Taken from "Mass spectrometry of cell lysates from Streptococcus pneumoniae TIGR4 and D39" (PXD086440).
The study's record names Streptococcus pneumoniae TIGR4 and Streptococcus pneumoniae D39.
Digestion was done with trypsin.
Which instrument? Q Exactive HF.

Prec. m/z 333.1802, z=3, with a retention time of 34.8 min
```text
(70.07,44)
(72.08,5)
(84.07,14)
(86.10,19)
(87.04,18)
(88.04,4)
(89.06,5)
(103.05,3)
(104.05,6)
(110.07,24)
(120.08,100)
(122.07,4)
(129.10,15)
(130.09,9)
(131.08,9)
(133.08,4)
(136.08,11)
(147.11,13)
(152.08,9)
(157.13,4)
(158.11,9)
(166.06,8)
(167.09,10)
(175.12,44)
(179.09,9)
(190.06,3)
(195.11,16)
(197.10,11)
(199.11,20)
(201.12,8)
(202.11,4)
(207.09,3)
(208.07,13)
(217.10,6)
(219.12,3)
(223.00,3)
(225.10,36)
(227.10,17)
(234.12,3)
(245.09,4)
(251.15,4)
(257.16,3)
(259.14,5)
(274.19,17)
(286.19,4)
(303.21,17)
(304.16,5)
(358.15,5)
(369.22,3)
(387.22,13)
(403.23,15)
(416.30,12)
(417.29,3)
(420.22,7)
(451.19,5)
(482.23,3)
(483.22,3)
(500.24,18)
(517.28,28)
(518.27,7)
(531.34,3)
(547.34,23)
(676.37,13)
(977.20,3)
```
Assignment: SHPEMIKR
Assignment confidence: 99%
Calculated mass: 996.5175 Da; Error: +1.3 ppm; Intensity explained: 37%; Protein: Transcription termination/antitermination protein NusA (nusA, A0A0H2ZL13); Position in protein: 199-206; Observed mass: 996.519 Da; Order not fixed by the main ion series: S1-H2
Fragment matches:
ion	m/z
y1+	175.12
y2+	303.21
y3+	416.30
y4+	547.34
y5+	676.37
y6++	387.22
b2+	225.10
b4+	451.19
y2-NH3+	286.19
b2-H2O+	207.09
b4-H2O++	217.10
a2+	197.10
internal-PEM	358.15
Imm-P	70.07
Imm-L/I	86.10
Imm-M	104.05
Imm-H	110.07